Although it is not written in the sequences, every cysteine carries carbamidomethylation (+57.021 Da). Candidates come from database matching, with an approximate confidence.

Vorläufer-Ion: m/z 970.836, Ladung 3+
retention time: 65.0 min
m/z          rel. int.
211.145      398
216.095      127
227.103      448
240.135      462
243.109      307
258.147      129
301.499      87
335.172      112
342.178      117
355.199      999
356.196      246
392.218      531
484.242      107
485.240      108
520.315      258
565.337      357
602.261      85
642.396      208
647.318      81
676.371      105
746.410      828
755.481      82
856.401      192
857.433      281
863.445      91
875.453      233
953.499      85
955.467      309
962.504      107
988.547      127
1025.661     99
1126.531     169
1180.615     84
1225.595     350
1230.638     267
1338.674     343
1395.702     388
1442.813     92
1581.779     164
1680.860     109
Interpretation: SAGFADAVHVGGGVIGWVNQIEPEKPIY
Confidence in the match: confident, 99%
Molecular formula: C134H200N34O39
Theoretical neutral mass: 2909.4712 Da
Bonds covered: 14 of 27
Source protein: Adenylyltransferase/sulfurtransferase MoeZ (moeZ, A0ABY6IB72)
Residues: 365-392
Neutral mass: 2909.486 Da
Order not shown by the fragments: S1-G3, F4-H9, N19-Q20, P23-E24, P26-Y28
Identified fragments: 392.22 [y3] | 520.32 [y4] | 746.41 [y6] | 875.45 [y7] | 988.55 [y8] | 1230.64 [y10] | 216.10 [b3] | 856.40 [b9] | 955.47 [b10] | 1126.53 [b13] | 1225.60 [b14] | 1338.67 [b15] | 1395.70 [b16] | 1581.78 [b17] | 1680.86 [b18] | 857.43 [y7-H2O] | 602.26 [b7-H2O] | 211.15 [PI internal] | 227.10 [EP internal] | 240.14 [EK-H2O internal] | 243.11 [NQ internal] | 258.15 [EK internal] | 342.18 [VNQ internal] | 355.20 [PEK internal] | 356.20 [NQI internal] | 484.24 [EPEK internal] | 485.24 [NQIE internal] | 565.34 [PEKPI internal]

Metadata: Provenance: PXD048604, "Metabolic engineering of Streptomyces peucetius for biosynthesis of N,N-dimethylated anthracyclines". Source organism: Streptomyces peucetius subsp. caesius. Proteins were subjected to digestion with trypsin. The measurements used Q Exactive HF as the mass spectrometer and HCD for fragmentation.